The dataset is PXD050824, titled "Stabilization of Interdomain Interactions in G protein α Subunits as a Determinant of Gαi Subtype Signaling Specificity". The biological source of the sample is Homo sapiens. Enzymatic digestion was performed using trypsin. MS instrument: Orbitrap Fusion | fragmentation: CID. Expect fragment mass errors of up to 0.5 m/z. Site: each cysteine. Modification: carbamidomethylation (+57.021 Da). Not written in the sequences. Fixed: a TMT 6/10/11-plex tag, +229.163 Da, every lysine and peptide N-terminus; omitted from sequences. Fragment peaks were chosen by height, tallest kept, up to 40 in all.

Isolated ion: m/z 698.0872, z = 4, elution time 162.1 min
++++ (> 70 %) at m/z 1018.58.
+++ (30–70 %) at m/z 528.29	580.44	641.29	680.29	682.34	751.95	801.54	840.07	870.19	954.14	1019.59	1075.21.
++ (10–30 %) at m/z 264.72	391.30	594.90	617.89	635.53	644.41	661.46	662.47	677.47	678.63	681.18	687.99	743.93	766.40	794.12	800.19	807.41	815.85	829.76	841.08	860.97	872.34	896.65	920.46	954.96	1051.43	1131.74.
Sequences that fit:
- N(deam)GEFELMHVDEFIDELLHSER [high, 90%]
Modifications: deamidation on N1
Formula: C120[13C]4H186N29[15N]O41S
Monoisotopic mass: 2788.3217 Da
Bonds covered: 15 of 20
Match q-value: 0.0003
Protein match: Pre-mRNA-splicing factor 38A (PRPF38A, Q8NAV1)
Residues: 136-156
Neutral mass: 2788.320 Da
Order taken from the database: G2-E5, D10-E11, E20-R21
Marked peaks:
  264.72 y(4)++
  391.30 y(3)
  528.29 y(4)
  580.44 y(14)+++
  594.90 b(8)++
  641.29 y(5)
  644.41 b(9)++
  751.95 y(12)++
  766.40 b(11)++
  801.54 y(13)++
  807.41 b(5)
  815.85 y(20)+++
  829.76 b(19)+++
  840.07 b(12)++
  860.97 y(14)-H2O++
  870.19 y(14)++
  896.65 b(13)++
  920.46 b(6)
  954.14 b(14)++
  1018.58 b(15)++
  1051.43 b(7)
  1075.21 b(16)++
  1131.74 b(17)++